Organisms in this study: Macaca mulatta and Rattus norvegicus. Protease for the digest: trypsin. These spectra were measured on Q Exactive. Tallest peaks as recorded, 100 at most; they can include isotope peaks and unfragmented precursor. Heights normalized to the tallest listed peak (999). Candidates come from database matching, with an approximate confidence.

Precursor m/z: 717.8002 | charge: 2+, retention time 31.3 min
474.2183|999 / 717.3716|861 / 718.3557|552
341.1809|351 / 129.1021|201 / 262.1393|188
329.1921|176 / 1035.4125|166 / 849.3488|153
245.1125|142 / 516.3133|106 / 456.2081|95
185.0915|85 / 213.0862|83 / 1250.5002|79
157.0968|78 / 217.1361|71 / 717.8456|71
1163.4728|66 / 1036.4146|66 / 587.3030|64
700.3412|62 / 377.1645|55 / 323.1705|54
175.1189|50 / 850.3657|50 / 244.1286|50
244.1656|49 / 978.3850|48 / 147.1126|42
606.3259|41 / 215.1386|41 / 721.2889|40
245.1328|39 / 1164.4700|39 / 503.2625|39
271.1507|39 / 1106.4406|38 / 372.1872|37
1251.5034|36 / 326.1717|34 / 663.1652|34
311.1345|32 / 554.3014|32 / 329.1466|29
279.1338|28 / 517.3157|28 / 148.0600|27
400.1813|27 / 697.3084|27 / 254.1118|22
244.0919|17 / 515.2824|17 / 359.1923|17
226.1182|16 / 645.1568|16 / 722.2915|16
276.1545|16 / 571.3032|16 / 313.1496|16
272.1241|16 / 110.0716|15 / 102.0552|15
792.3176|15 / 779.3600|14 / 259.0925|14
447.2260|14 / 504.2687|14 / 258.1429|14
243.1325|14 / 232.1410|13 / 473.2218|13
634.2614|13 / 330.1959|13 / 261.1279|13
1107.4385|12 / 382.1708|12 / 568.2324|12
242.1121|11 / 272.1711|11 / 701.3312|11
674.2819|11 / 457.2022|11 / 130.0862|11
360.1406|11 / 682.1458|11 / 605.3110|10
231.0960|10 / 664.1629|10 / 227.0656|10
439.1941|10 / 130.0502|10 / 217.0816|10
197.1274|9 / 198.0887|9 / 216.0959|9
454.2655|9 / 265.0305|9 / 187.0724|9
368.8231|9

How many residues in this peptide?
Residues: 16.

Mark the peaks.
y1 (175.1189), y2 (272.1711), y3 (329.1921), y6 (634.2614), y7 (721.2889), y9 (849.3488), y10 (978.3850), y11 (1035.4125), y12 (1106.4406), y13 (1163.4728), y14 (1250.5002), y15++ (674.2819), b2 (185.0915), b3 (272.1241), b4 (329.1466), b5 (400.1813), b6 (457.2022), b3-H2O (254.1118), b4-H2O (311.1345), b5-H2O (382.1708), b6-H2O (439.1941), b7-H2O (568.2324), a2 (157.0968), a3 (244.1286), a5 (372.1872), internal SGA-H2O (198.0887), internal SGA (216.0959), internal PSG (242.1121), internal GEG (244.0919), internal PSGA (313.1496), immonium E (102.0552), y3 isotope (330.1959), y7 isotope (722.2915), y11 isotope (1036.4146), y12 isotope (1107.4385), y13 isotope (1164.4700), y14 isotope (1251.5034)

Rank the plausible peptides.
SPSGAGEGASCSDGPR
Estimated probability: 99%